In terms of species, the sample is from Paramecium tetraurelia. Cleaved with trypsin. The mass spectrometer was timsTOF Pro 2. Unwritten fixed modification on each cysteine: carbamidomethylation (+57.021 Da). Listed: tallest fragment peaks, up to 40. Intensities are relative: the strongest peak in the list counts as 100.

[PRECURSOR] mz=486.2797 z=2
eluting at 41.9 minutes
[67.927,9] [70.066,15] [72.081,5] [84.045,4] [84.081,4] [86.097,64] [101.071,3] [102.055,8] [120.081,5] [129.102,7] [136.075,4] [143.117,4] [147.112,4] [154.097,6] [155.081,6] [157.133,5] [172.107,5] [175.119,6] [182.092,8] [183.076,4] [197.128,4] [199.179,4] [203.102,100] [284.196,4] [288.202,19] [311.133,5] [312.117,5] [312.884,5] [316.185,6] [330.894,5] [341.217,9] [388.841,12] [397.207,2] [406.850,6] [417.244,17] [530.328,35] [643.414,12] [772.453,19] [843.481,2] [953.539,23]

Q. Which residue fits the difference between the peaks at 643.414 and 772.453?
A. The difference is 129.039, which corresponds to glutamate (E), residue mass 129.043.

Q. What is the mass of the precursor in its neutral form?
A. Subtract 1.00728 from the m/z and multiply the result by 2: 970.545 Da.

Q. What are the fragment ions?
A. 175.119 = y1 +R, 417.244 = y3 +IE, 530.328 = y4 +I, 643.414 = y5 +I, 772.453 = y6 +E, 182.092 = b2-H2O, 183.076 = b2-NH3, 311.133 = b3-H2O, 312.117 = b3-NH3, 101.071 = a1, 172.107 = a2, 84.045 = Imm-E-H2O, 86.097 = Imm-L/I, 102.055 = Imm-E

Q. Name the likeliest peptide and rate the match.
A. QAEIIIER, near certain, 98%

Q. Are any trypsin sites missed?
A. None.

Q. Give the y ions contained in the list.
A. y1, y3, y4, y5 and y6.

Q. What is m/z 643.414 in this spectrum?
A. Ion y5 is the peak at m/z 643.414: the last 5 residues (IIIER), charge 1+.